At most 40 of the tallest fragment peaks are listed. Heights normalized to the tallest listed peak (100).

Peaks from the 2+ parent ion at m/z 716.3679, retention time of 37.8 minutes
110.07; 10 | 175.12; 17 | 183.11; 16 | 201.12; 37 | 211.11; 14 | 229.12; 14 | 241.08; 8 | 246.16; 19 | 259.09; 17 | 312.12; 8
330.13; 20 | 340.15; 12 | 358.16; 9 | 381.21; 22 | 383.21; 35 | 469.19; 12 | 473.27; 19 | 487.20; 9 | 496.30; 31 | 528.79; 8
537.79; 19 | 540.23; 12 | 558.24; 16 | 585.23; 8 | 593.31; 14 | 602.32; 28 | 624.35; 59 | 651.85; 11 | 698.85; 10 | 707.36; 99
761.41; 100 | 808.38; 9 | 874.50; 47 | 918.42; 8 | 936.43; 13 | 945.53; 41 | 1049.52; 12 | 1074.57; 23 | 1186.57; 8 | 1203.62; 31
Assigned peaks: {"y1": 175.12, "y2": 246.16, "y3": 383.21, "y4": 496.30, "y5": 624.35, "y6": 761.41, "y6^2+": 381.21, "y7": 874.50, "y8": 945.53, "y8^2+": 473.27, "y9": 1074.57, "y9^2+": 537.79, "y10": 1203.62, "y11^2+": 651.85, "b2": 229.12, "b3": 358.16, "b4": 487.20, "b5": 558.24, "b7": 808.38, "b8": 936.43, "b9": 1049.52, "b10": 1186.57, "y9-18^2+": 528.79, "y10-18^2+": 593.31, "b2-18": 211.11, "b3-18": 340.15, "b4-18": 469.19, "b5-18": 540.23, "b8-18": 918.42, "a2": 201.12, "p-18^2+": 707.36, "internal EE-18": 241.08, "internal EE": 259.09, "internal EEA-18": 312.12, "internal EEA": 330.13, "immonium H": 110.07}
Top hit: Q(deam)VEEALHQLHAR
Reliability: 0.99
Also possible: -
Modified residues: deamidation on Q1
Monoisotopic mass: 1430.7266 Da
Precursor error: -3.8 ppm
Cleavages seen: 11 of 11
Source protein: 26S proteasome non-ATPase regulatory subunit 9 (PSMD9, O00233)
Location: 92-103
Taxon: Homo sapiens
Measured neutral mass: 1430.721 Da
Order not shown by the fragments: none

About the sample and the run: Derived from Homo sapiens. Digestion of the proteins employed trypsin. Which fragmentation method? HCD.